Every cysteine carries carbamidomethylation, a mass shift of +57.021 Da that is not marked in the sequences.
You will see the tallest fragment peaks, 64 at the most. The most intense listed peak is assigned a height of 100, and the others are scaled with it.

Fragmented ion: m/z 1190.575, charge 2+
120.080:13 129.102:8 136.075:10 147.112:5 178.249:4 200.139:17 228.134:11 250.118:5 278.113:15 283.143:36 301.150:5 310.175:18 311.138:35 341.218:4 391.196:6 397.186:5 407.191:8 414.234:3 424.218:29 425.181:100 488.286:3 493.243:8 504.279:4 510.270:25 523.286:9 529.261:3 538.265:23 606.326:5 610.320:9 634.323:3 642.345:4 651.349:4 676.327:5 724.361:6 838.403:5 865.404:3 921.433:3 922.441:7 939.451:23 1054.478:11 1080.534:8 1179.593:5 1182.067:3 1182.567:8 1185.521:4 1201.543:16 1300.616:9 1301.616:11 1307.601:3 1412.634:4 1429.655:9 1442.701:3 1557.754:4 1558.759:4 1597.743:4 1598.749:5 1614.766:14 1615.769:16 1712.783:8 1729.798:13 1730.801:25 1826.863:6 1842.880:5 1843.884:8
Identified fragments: 147.112 -> y1; 310.175 -> y2; 424.218 -> y3; 523.286 -> y4; 610.320 -> y5; 724.361 -> y6; 838.403 -> y7; 939.451 -> y8; 1054.478 -> y9; 1201.543 -> y10; 1300.616 -> y11; 1429.655 -> y12; 1557.754 -> y13; 1614.766 -> y14; 1729.798 -> y15; 865.404 -> y15^2; 1842.880 -> y16; 311.138 -> b2; 425.181 -> b3; 538.265 -> b4; 651.349 -> b5; 1080.534 -> b9; 1179.593 -> b10; 129.102 -> y1-18; 407.191 -> y3-17; 921.433 -> y8-18; 1412.634 -> y12-17; 1597.743 -> y14-17; 1712.783 -> y15-17; 634.323 -> b5-17; 283.143 -> a2; 397.186 -> a3; 510.270 -> a4; 1182.067 -> precursor-17^2; 200.139 -> int NI-28; 228.134 -> int NI; 250.118 -> int YN-28; 278.113 -> int YN; 301.150 -> int DGK; 341.218 -> int NII; 391.196 -> int YNI; 414.234 -> int IDGK; 504.279 -> int YNII; 120.080 -> immonium F; 136.075 -> immonium Y; 1182.567 -> precursor-17^2 iso1; 1301.616 -> y11 iso1; 1558.759 -> y13 iso1; 1598.749 -> y14-17 iso1; 1615.769 -> y14 iso1; 1730.801 -> y15 iso1; 1843.884 -> y16 iso1
Putative peptide: FYNIIDGKEVFDTNNSVNYK (0.99)
Mods: none | Molecular formula: C108H158N26O35 | Monoisotopic mass: 2379.1383 Da | Matched intensity: 92% | Backbone bonds with an ion: 18 of 19 | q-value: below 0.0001 | Residues whose order the peaks leave open: F1-Y2

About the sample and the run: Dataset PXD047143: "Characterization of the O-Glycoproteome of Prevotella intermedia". Sampled organism(s): Prevotella intermedia ATCC 25611 = DSM 20706. Experimental condition: strain: ATCC 25611. Protein cleavage by trypsin. Which instrument? Orbitrap Fusion Lumos.